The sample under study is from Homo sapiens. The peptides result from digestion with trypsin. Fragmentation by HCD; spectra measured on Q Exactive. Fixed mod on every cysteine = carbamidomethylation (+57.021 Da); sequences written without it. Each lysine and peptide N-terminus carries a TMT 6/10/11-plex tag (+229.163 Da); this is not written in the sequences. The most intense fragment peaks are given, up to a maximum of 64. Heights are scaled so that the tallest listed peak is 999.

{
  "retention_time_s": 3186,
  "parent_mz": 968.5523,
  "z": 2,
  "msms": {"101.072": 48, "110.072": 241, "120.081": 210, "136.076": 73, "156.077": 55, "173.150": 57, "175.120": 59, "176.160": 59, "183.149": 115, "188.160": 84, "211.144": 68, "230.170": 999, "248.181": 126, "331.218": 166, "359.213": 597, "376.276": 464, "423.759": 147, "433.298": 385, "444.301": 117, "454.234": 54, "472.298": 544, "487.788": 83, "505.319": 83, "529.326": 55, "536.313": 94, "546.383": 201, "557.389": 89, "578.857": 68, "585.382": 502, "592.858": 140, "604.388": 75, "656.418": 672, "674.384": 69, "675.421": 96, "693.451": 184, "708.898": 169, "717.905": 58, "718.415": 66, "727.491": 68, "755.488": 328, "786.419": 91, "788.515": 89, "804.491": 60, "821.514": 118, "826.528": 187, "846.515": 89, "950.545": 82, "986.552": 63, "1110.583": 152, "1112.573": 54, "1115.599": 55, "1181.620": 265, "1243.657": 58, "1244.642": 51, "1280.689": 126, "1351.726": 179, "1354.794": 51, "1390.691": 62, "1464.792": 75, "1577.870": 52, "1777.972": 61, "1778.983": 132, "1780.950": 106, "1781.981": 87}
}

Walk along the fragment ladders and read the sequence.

Precursor m/z = 968.5523, charge = 2+, neutral mass = 1935.090 Da.

y series, read from the C-terminus, starting from water plus a proton (19.018):
y1 376.276: +357.258 = K(+229.16)
y2 433.298: +57.022 = G
y3 546.383: +113.085 = L/I
y4 693.451: +147.068 = F
y5 821.514: +128.063 = Q
y6 950.545: +129.031 = E
y7 1110.583: +160.038 = C(+57.02)
y8 1181.620: +71.037 = A
y9 1280.689: +99.069 = V
y10 1351.726: +71.037 = A
Final y -> MH+: 584.37 = a gap (residues unknown)

b ladder as read from the N-terminus, with a proton (1.007) as the base:
b1 359.213: +358.206 = E with the terminal +229.16
b2 472.298: +113.085 = L/I
b3 585.382: +113.084 = L/I
b4 656.418: +71.036 = A
b5 755.488: +99.070 = V
b6 826.528: +71.040 = A
b7 986.552: +160.024 = C(+57.02)
b8 1115.599: +129.047 = E
b9 1243.657: +128.058 = Q

Calculated mass 1935.091 Da; matched peptide ELLAVACEQFLGK. The steps do not tell L from I, so the letters chosen there are not shown by the ladders.

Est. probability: 99%
Identified fragments: 101.072 Imm-Q, 120.081 Imm-F, 230.170 whole tag, 331.218 a(1)+, 359.213 b(1)+, 376.276 y(1)+, 433.298 y(2)+, 444.301 a(2)+, 472.298 b(2)+, 546.383 y(3)+, 557.389 a(3)+, 585.382 b(3)+, 656.418 b(4)+, 693.451 y(4)+, 727.491 a(5)+, 755.488 b(5)+, 804.491 y(5)-NH3+, 821.514 y(5)+, 826.528 b(6)+, 950.545 y(6)+, 986.552 b(7)+, 1110.583 y(7)+, 1115.599 b(8)+, 1181.620 y(8)+, 1243.657 b(9)+, 1280.689 y(9)+, 1351.726 y(10)+